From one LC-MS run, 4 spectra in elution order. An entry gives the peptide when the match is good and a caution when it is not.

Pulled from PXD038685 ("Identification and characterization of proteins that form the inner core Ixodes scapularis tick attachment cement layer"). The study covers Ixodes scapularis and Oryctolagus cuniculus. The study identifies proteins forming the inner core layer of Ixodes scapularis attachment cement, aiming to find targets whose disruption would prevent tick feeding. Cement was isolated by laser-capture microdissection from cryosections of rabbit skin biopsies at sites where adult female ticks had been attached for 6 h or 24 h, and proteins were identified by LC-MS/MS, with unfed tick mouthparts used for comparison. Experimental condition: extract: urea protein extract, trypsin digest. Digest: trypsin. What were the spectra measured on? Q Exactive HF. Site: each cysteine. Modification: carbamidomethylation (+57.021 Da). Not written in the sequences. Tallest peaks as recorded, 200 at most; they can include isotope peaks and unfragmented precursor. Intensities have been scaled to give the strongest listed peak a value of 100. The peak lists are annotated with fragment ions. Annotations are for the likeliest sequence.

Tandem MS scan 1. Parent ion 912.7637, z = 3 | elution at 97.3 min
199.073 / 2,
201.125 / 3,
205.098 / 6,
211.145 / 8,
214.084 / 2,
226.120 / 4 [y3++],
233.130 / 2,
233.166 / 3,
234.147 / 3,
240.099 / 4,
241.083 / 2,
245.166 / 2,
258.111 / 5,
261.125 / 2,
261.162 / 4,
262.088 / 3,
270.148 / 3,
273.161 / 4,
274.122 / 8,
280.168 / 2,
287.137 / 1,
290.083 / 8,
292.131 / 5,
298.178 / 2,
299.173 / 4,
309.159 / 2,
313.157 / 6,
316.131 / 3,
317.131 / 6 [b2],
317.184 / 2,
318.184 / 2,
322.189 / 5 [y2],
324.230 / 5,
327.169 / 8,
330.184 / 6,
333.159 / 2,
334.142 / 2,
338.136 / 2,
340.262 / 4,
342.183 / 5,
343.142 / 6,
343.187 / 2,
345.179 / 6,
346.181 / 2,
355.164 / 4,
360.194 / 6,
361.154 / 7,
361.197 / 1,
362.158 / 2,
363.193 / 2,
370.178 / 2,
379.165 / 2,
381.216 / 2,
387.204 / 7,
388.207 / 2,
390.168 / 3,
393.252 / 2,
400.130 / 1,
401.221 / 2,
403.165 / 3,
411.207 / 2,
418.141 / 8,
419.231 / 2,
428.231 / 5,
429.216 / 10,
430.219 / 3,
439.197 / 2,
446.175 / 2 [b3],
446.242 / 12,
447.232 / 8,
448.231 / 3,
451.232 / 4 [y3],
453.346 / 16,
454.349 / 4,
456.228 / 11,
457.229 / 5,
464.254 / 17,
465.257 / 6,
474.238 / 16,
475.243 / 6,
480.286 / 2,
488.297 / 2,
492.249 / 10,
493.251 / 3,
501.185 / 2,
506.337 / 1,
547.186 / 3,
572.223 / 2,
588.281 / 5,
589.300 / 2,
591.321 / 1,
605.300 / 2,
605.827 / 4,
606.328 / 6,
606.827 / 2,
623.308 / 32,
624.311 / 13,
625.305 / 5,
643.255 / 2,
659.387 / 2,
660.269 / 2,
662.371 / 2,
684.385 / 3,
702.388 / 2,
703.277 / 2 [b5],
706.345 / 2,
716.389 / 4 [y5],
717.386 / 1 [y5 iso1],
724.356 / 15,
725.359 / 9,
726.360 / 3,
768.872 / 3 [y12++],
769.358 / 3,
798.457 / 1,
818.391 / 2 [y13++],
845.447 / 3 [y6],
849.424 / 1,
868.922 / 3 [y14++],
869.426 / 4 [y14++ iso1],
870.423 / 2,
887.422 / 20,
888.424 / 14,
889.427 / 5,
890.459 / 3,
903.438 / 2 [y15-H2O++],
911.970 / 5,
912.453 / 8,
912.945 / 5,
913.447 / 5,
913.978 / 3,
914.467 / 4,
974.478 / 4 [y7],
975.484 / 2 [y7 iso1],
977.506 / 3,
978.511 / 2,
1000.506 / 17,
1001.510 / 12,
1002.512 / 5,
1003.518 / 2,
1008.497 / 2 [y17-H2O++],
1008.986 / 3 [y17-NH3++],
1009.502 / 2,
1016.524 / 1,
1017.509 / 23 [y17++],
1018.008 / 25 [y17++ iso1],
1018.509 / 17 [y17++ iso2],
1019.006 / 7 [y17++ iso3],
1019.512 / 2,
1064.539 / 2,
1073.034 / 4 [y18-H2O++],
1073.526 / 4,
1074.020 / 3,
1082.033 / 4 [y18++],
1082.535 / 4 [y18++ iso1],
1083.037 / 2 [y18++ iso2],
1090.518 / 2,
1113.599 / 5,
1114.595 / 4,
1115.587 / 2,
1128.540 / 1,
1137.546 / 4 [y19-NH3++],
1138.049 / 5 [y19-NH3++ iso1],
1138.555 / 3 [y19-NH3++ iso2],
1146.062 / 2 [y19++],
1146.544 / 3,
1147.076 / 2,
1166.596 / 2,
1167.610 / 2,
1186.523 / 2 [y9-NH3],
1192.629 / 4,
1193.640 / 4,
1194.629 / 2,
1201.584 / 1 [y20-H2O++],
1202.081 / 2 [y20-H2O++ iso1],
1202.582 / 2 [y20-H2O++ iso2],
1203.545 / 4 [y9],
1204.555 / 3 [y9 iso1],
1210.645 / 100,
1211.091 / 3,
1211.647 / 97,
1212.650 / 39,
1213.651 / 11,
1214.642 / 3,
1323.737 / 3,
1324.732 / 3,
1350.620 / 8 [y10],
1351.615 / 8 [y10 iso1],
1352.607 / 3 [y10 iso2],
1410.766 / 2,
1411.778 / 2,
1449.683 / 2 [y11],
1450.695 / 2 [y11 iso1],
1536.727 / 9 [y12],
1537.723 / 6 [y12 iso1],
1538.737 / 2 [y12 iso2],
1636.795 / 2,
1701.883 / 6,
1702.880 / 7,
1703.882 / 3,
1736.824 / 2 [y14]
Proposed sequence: (carb)-LCEQEPLSTVSVFNDEEKHEFR
Confidence: good
Also possible: none
Elemental formula: C117H178N32O42S
Monoisotopic mass: 2735.2497 Da
Explained intensity: 19%

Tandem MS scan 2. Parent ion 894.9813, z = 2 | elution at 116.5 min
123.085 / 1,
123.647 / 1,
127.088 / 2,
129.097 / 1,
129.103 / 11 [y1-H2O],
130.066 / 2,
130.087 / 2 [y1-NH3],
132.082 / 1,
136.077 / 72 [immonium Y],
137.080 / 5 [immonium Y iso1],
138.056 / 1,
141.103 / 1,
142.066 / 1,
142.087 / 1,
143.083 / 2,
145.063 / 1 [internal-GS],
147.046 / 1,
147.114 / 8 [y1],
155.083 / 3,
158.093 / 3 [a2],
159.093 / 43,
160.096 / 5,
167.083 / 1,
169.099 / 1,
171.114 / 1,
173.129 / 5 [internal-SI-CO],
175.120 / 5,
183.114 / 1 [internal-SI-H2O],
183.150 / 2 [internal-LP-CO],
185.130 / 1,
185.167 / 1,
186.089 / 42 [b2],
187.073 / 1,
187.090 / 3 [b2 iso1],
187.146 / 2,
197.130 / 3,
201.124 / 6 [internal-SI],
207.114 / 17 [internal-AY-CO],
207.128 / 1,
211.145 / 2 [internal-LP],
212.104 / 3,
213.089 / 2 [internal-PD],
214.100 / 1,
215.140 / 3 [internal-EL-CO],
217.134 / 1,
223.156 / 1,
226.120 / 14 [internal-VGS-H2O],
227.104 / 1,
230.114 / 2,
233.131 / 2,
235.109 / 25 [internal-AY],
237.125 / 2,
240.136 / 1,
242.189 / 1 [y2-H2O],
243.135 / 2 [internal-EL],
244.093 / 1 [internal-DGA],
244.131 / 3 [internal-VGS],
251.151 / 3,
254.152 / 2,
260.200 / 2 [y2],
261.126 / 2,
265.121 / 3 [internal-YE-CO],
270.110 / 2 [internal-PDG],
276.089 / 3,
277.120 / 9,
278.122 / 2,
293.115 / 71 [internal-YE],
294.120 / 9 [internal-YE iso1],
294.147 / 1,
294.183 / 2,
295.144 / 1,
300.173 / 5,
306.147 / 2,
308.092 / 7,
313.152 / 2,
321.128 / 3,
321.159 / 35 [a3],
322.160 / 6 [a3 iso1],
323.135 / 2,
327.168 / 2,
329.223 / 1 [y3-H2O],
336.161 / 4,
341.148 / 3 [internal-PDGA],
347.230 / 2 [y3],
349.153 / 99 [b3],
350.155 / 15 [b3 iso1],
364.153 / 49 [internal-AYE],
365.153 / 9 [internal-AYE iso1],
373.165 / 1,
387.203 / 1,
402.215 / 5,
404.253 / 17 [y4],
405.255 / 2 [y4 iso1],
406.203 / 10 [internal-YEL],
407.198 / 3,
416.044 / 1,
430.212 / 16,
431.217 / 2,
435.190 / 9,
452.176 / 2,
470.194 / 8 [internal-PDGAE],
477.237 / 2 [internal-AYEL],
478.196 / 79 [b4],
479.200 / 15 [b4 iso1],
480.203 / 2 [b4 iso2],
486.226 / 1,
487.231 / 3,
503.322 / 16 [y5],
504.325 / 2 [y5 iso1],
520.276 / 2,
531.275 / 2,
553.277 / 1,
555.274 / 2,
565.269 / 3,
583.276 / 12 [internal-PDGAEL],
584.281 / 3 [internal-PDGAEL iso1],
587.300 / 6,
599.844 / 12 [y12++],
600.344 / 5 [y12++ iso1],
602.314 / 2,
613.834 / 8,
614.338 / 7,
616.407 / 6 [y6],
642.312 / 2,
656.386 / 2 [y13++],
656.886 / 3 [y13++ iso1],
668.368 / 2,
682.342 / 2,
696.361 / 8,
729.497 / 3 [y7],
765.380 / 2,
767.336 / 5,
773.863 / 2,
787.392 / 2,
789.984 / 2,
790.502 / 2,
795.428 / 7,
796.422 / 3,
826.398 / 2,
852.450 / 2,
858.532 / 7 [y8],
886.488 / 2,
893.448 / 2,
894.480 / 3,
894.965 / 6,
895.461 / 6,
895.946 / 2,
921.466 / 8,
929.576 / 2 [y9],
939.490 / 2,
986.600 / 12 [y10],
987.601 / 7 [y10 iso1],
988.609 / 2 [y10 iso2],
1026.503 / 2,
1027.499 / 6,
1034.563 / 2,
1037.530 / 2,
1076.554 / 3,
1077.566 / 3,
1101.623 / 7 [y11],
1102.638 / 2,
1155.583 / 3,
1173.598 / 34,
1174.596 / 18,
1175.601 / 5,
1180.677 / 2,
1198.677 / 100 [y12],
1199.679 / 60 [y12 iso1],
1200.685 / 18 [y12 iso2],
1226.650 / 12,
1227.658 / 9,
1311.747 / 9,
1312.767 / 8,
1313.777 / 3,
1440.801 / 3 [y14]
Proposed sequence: (carb)-AAYELPDGAELIVGSIK
Confidence: good
Also possible: none
Elemental formula: C80H129N19O27
Monoisotopic mass: 1787.9305 Da
Explained intensity: 69%

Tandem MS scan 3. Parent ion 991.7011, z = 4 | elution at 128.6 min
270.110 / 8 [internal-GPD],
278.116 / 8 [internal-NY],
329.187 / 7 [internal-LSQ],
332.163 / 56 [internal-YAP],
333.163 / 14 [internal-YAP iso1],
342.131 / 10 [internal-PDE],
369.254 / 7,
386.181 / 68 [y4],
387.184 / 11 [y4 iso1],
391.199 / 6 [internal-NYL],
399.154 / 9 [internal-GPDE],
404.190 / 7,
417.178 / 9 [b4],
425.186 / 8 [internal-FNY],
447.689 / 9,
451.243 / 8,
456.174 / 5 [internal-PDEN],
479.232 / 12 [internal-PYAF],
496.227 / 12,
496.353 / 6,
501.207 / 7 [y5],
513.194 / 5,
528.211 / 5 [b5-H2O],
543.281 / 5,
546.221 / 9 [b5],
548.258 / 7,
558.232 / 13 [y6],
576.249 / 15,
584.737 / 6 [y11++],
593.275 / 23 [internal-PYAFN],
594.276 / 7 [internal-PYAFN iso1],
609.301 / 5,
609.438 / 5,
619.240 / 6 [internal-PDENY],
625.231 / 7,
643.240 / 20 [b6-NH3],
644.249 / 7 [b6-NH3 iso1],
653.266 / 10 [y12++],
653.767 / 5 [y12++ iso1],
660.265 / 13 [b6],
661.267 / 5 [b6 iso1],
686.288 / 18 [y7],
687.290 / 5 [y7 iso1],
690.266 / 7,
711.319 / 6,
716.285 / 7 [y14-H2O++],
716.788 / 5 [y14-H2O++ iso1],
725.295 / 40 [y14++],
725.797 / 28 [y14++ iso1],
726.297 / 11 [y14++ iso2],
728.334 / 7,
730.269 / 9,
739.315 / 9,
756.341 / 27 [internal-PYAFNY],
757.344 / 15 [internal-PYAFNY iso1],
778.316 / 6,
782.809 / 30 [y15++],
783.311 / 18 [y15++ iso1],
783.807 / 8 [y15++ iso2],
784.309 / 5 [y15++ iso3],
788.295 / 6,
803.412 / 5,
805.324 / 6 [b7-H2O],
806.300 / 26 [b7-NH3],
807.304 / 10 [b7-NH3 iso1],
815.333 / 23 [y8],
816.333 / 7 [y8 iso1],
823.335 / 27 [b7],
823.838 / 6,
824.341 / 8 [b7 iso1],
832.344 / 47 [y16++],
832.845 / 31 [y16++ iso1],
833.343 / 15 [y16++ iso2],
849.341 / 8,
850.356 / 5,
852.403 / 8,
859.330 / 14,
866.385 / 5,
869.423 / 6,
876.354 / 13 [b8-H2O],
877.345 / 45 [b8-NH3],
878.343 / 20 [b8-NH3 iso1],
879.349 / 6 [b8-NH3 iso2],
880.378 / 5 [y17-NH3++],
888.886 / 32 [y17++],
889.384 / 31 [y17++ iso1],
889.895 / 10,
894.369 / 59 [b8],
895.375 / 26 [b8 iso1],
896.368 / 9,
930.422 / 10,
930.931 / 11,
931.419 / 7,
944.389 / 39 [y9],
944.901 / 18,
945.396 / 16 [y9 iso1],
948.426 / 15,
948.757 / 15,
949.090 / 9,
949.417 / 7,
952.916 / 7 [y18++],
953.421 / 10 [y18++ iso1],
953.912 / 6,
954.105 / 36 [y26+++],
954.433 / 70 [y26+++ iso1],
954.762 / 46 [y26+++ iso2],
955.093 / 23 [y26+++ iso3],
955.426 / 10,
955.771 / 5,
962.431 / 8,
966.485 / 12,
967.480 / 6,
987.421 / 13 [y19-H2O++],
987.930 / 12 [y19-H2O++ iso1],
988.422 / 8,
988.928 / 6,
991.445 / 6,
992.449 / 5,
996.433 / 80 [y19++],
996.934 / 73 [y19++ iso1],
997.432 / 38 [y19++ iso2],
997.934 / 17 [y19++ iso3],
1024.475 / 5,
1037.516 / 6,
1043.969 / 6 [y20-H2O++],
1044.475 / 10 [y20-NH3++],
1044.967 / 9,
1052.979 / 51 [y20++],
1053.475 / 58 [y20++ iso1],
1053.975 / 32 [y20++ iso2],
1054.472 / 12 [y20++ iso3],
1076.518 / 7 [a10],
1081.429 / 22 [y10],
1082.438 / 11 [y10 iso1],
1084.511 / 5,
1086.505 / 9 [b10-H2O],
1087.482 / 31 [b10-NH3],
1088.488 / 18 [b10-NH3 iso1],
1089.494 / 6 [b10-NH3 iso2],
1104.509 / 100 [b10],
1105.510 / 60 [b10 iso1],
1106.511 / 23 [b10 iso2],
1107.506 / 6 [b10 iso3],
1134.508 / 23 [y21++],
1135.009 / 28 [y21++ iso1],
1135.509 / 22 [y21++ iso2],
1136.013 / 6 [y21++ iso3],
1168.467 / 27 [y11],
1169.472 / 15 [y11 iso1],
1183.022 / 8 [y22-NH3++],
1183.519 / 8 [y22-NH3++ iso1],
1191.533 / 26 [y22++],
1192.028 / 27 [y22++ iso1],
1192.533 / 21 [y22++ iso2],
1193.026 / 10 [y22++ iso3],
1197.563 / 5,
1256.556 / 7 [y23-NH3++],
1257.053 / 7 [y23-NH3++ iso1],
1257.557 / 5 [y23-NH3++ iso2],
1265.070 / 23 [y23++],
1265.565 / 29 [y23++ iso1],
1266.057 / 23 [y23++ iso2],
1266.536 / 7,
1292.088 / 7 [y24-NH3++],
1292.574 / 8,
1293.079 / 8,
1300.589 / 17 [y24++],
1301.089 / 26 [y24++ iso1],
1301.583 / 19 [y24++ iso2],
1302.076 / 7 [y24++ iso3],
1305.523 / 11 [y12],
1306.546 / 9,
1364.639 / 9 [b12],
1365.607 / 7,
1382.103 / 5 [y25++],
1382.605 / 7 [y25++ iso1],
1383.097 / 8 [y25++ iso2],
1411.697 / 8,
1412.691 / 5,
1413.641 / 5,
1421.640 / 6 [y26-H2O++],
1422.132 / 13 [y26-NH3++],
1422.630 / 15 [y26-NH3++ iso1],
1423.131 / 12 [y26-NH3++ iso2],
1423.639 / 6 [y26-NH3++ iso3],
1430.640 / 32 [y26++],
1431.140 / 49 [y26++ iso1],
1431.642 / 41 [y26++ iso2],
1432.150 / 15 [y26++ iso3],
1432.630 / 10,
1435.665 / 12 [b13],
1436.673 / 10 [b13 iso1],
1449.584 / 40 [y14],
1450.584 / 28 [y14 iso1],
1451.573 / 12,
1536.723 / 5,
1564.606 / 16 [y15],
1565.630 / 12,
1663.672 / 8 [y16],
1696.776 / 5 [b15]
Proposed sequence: FGPDENYAPIPYAFNYLSQLVDGSHSHEEQGDGN(-nh3)GR
Confidence: fair
Also possible: none

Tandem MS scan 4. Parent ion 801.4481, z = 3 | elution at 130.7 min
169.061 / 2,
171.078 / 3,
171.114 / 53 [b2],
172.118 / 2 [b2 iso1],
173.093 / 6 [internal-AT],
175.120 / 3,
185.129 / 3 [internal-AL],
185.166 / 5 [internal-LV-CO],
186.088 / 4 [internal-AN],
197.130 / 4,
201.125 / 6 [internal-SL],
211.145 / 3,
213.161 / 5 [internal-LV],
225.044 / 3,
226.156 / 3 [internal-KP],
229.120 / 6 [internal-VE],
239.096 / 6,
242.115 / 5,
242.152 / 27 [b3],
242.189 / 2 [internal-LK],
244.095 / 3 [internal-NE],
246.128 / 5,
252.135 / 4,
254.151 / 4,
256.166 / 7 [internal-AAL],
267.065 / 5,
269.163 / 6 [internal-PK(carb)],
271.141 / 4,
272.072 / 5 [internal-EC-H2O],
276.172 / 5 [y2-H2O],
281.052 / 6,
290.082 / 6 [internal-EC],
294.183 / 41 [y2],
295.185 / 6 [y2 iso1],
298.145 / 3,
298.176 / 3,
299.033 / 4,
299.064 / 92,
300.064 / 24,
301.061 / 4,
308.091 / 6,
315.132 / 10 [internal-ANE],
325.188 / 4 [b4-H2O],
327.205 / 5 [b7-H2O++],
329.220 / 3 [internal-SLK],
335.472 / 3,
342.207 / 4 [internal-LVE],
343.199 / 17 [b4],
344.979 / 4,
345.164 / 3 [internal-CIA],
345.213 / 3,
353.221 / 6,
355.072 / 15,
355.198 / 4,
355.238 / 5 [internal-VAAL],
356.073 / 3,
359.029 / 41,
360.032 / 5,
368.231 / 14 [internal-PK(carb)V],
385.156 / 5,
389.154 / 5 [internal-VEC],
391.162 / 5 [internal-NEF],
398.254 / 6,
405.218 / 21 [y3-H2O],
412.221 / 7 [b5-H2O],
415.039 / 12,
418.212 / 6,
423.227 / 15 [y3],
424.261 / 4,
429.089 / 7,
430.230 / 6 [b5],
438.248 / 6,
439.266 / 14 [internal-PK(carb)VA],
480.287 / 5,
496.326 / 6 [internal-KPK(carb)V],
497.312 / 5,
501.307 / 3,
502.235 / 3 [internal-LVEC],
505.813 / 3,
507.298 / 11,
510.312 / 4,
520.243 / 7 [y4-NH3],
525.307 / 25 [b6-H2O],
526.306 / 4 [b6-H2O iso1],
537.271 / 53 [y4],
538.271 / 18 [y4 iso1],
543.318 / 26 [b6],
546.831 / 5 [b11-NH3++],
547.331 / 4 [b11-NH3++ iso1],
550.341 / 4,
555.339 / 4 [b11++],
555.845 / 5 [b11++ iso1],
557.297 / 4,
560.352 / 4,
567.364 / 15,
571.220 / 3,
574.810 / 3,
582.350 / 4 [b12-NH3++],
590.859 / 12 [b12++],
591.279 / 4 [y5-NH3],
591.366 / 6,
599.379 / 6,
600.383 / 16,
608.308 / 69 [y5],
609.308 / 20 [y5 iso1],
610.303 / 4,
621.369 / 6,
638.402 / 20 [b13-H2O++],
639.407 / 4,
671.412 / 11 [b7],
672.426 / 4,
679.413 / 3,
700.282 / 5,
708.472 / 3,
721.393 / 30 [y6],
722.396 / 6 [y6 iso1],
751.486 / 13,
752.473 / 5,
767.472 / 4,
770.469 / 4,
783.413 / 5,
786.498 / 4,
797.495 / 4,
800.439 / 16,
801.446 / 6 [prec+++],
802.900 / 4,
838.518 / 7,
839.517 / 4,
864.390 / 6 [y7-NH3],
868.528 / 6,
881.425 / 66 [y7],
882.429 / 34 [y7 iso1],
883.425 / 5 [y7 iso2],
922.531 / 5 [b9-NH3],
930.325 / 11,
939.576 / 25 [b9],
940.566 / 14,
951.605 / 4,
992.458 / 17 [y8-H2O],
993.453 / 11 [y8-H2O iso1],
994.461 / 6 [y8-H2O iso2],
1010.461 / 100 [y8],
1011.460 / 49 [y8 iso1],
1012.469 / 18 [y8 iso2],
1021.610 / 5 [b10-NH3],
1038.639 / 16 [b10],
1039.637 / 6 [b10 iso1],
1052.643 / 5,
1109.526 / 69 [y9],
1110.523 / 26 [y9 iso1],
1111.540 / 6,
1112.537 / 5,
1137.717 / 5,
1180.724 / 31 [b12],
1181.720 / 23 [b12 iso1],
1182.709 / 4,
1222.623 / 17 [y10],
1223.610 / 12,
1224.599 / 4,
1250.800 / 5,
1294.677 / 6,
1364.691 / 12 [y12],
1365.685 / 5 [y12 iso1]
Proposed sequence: AVATSLKPK(carb)VAALVECIANEFK
Confidence: good
Also possible: none
Elemental formula: C107H180N28O32S
Monoisotopic mass: 2401.3039 Da
Explained intensity: 67%